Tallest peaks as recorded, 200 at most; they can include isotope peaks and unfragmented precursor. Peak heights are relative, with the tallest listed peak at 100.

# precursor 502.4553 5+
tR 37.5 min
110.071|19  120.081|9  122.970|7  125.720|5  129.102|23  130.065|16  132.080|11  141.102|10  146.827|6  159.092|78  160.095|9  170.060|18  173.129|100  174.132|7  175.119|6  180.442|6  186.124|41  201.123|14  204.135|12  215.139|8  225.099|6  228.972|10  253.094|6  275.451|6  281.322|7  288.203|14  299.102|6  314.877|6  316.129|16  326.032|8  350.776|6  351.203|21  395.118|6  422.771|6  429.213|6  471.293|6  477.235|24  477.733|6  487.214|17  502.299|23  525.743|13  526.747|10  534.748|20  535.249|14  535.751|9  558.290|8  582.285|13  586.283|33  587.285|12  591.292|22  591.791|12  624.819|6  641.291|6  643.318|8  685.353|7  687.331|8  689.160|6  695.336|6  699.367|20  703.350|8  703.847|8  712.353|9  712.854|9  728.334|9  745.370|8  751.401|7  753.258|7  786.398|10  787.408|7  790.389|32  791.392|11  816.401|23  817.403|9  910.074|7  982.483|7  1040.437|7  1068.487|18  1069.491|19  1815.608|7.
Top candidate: TVGGKEDVIWELLN[Deamidated]HAQEHFGK
Probability correct: 99%
Formula: C113H170N30O35
Theoretical neutral mass: 2507.2445 Da
Precursor error: -1.7 ppm
Intensity explained: 61%
Cleavages seen: 11 of 21
Species: Bos taurus
Measured neutral mass: 2507.240 Da
Stretches of unproven order: T1-V2, G3-D7, I9-W10, E11-L12, Q17-H19, G21-K22
Ion assignments:
110.071 imm H
120.081 imm F
129.102 y1-H2O
159.092 imm W
160.095 imm W iso1
173.129 a2
174.132 a2 iso1
186.124 y2-H2O
201.123 b2
204.135 y2
225.099 N[Deamidated]H-CO internal
253.094 N[Deamidated]H internal
316.129 WE internal
351.203 y3
429.213 IWE internal
477.235 y8^2+
477.733 y8^2+ iso1
525.743 y9-H2O^2+
534.748 y9^2+
535.249 y9^2+ iso1
535.751 y9^2+ iso2
582.285 y10-H2O^2+
591.292 y10^2+
591.791 y10^2+ iso1
687.331 b7
703.350 y12-H2O^2+
703.847 y12-H2O^2+ iso1
712.353 y12^2+
712.854 y12^2+ iso1
728.334 y6-NH3
745.370 y6
786.398 b8
787.408 b8 iso1
816.401 y7
817.403 y7 iso1
1068.487 y9
1069.491 y9 iso1

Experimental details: The analysed material came from Homo sapiens. The sample: strain: TC-71; material: extracellular vesicles from cell culture medium; health: Ewing sarcoma; medium: IMDM with 10% vesicle-depleted fetal bovine serum; time: 24 h conditioning; extract: RIPA lysate, tryptic digest. The proteins had been digested by trypsin. Acquisition was done on Q Exactive.